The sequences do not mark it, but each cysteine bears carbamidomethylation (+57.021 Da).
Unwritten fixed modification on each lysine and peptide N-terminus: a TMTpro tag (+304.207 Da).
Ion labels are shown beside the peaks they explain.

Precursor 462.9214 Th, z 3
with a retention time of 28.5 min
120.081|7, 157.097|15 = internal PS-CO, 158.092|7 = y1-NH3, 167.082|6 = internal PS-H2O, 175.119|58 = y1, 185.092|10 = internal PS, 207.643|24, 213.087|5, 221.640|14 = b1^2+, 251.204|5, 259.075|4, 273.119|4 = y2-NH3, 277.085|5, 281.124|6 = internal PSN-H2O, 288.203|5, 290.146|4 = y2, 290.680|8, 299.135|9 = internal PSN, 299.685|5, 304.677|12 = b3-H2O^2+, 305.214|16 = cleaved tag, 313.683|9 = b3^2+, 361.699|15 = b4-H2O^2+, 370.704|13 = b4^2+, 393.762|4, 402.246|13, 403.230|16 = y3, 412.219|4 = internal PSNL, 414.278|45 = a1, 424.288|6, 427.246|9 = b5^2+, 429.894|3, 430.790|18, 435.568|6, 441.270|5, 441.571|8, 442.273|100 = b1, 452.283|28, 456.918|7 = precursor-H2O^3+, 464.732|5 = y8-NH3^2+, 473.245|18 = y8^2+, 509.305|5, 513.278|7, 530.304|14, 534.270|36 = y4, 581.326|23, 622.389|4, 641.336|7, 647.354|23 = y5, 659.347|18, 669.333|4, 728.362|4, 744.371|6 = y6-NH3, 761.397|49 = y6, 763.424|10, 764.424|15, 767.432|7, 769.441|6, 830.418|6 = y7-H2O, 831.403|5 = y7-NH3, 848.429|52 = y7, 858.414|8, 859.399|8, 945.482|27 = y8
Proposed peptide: HPSNLMLDR
Confidence: very strong
Chemical formula: C53[13C]7H100N16[15N]2O17S
Precursor mass error: +1.0 ppm
Share of listed intensity explained: 67%
Cleavages seen: 8 of 8
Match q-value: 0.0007
Protein match: Serine/threonine-protein kinase mTOR (Mtor, Q9JLN9)
Residues: 2340-2348
Taxon: Mus musculus
Precursor neutral mass: 1385.742 Da
Order taken from the database: none

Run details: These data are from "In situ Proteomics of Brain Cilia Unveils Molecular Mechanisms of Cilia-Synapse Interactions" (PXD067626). Species: Mus musculus. Recorded for this sample: extract: streptavidin-enriched biotinylated proteins; fraction: fraction 10. The protease here was trypsin. Fragmented using HCD.